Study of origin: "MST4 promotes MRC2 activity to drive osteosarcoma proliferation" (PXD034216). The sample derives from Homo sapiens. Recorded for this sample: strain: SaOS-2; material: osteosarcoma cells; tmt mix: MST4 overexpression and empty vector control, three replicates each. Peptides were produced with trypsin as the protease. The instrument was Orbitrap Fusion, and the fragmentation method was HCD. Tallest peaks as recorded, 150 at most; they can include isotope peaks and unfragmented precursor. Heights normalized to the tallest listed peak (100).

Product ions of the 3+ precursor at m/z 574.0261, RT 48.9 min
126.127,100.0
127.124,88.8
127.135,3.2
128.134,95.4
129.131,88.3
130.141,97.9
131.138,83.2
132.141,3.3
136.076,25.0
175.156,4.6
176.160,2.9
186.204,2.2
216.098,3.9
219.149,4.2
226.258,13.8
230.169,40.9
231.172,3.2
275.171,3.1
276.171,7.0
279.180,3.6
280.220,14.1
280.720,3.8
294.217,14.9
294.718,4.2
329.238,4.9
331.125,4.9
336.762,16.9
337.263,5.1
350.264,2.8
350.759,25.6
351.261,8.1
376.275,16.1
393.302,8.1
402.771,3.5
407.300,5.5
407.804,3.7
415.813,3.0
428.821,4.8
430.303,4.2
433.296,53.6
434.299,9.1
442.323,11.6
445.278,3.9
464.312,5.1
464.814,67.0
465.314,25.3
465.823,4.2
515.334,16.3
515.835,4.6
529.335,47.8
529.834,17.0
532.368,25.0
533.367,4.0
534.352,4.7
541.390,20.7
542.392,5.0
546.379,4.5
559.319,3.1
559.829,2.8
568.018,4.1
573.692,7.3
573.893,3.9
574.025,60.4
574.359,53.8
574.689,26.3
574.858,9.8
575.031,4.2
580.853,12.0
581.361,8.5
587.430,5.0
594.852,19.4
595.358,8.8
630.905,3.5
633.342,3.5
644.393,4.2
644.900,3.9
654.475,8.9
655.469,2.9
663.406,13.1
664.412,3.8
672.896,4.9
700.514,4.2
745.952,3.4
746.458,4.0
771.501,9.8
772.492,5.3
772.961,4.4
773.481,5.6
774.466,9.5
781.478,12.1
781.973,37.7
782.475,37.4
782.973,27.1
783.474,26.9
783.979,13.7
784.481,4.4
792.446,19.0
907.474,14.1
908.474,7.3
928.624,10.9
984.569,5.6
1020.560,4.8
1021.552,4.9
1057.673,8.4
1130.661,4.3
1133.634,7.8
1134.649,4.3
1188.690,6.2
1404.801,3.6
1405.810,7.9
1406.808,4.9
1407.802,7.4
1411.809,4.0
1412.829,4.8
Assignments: 376.275 [y(1)]; 433.296 [y(2)]; 532.368 [y(3)]; 663.406 [y(4)]; 792.446 [y(5)]; 907.474 [y(6)]; 1020.560 [y(7)]; 1133.634 [y(8)]; 587.430 [b(1)]; 294.217 [b(1)++]; 700.514 [b(2)]; 350.759 [b(2)++]; 407.300 [b(3)++]; 928.624 [b(4)]; 464.814 [b(4)++]; 1057.673 [b(5)]; 529.335 [b(5)++]; 1188.690 [b(6)]; 594.852 [b(6)++]; 644.393 [b(7)++]; 672.896 [b(8)++]; 515.334 [y(3)-NH3]; 568.018 [precursor-H2O+++]; 574.025 [precursor+++]; 230.169 [intact tag]; 126.127 [tag reporter]; 127.124 [tag reporter]; 127.135 [tag reporter]; 128.134 [tag reporter]; 129.131 [tag reporter]; 130.141 [tag reporter]; 131.138 [tag reporter]; 132.141 [tag reporter isotope]; 231.172 [intact tag isotope]; 294.718 [b(1)++ isotope]; 351.261 [b(2)++ isotope]; 407.804 [b(3)++ isotope]; 434.299 [y(2) isotope]; 465.314 [b(4)++ isotope]; 529.834 [b(5)++ isotope]; 533.367 [y(3) isotope]; 574.359 [precursor+++ isotope]; 574.689 [precursor+++ 2nd isotope]; 595.358 [b(6)++ isotope]; 644.900 [b(7)++ isotope]; 664.412 [y(4) isotope]; 908.474 [y(6) isotope]
Likeliest peptide: [TMT6plex]-K[TMT6plex]LIDEMVGK[TMT6plex]
Estimated confidence: near certain
Other contenders: none in contention
Modified residues: a TMT 6/10/11-plex tag on the N-terminus, a TMT 6/10/11-plex tag on K1 and a TMT 6/10/11-plex tag on K9
Formula: C69[13C]12H141N14[15N]3O20S
Precursor error: -0.5 ppm
Explained intensity: 70%
Backbone bonds with an ion: 8 of 8
From protein: Protein XRP2 (RP2, O75695)
Precursor neutral mass: 1719.056 Da
Order not shown by the fragments: none